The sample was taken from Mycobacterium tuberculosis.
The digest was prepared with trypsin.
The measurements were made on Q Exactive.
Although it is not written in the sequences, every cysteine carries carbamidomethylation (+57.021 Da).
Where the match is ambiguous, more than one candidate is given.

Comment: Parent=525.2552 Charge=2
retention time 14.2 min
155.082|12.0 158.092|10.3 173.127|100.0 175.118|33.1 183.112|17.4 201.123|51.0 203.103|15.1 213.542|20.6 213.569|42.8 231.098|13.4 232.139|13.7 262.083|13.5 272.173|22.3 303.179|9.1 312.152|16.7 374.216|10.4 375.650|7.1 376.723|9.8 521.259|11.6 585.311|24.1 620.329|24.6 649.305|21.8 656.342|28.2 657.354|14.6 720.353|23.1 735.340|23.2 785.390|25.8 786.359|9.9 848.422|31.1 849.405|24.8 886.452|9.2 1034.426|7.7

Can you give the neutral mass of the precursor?
1048.496 Da, which is the difference m/z − 1.00728 multiplied by 2.

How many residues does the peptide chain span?
Peptide length = 11 residues.

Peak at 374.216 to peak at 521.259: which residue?
Observed difference: 147.043. Matching residue: methionine (M) with oxidation. Residue mass: 147.035.

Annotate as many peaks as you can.
175.118 → y1 +R
232.139 → y2 +G
303.179 → y3 +A
374.216 → y4 +A
521.259 → y5 +M[Oxidation]
649.305 → y7 +GA
720.353 → y8 +A
849.405 → y9 +E
201.123 → b2 +VT
158.092 → y1-NH3
585.311 → y7-CH4SO
785.390 → y9-CH4SO
183.112 → b2-H2O
312.152 → b3-H2O
173.127 → a2
203.103 → internal-TE-CO
231.098 → internal-TE

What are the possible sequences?
VTEAGAM[Oxidation]AAGR
ID confidence: high

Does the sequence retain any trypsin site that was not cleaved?
Zero missed sites.